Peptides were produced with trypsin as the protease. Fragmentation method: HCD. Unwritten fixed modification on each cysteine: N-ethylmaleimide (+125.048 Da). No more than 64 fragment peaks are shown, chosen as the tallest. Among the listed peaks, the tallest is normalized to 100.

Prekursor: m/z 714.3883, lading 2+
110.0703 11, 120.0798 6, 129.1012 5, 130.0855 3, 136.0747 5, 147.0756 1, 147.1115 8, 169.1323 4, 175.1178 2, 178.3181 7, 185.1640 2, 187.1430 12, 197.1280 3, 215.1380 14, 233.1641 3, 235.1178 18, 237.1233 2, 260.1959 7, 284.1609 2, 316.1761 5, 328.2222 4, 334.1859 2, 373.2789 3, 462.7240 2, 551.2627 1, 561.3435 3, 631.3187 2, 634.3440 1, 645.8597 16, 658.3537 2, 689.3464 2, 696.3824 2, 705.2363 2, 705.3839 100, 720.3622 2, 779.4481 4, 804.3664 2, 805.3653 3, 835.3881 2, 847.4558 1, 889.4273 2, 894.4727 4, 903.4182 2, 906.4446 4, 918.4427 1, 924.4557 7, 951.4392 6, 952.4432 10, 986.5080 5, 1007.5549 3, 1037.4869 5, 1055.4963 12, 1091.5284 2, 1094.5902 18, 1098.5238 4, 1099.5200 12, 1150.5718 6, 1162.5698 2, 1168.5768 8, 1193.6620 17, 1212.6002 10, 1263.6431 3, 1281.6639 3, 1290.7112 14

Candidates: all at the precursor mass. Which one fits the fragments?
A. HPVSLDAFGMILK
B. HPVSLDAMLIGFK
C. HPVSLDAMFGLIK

Which one? A, HPVSLDAFGMILK.

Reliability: confident
What each peak is: immonium H at 110.0703 | immonium F at 120.0798 | y1-H2O at 129.1012 | y1-NH3 at 130.0855 | y1 at 147.1115 | int. PV-CO at 169.1323 | int. PV at 197.1280 | b2 at 235.1178 | y2 at 260.1959 | int. PVS at 284.1609 | b3-H2O at 316.1761 | b3 at 334.1859 | y3 at 373.2789 | y5 at 561.3435 | b6-H2O at 631.3187 | y12++ at 645.8597 | prec-H2O++ at 705.3839 | b7 at 720.3622 | y7 at 779.4481 | y8 at 894.4727 | b9-H2O at 906.4446 | b9 at 924.4557 | y9 at 1007.5549 | b10-H2O at 1037.4869 | b10 at 1055.4963 | y10 at 1094.5902 | b11-H2O at 1150.5718 | b11 at 1168.5768 | y11 at 1193.6620 | b12-H2O at 1263.6431 | b12 at 1281.6639 | y12 at 1290.7112